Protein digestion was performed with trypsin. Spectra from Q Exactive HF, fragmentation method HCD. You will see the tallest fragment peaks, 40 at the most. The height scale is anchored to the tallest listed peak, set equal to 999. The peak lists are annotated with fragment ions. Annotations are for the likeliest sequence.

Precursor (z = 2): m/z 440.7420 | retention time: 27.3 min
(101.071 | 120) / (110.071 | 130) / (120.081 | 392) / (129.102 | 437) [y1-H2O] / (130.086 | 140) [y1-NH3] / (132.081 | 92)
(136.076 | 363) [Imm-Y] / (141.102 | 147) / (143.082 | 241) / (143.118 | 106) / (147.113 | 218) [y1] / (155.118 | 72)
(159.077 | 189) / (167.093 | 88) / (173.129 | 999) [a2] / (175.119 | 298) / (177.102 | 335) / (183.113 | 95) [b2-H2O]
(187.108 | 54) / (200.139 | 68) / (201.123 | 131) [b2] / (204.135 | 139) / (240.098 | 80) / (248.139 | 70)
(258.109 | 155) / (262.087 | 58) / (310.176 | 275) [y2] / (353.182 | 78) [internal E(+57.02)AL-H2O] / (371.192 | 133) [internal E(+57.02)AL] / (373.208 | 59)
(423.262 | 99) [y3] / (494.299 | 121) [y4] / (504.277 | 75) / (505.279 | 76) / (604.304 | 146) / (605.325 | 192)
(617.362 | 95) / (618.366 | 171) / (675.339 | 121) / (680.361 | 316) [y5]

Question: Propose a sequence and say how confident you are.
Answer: {"TVE(+57.02)ALYK": "85%"}

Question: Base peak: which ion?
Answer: m/z 173.129 corresponds to a2, i.e. the first 2 residues (TV), charge 1+, minus CO.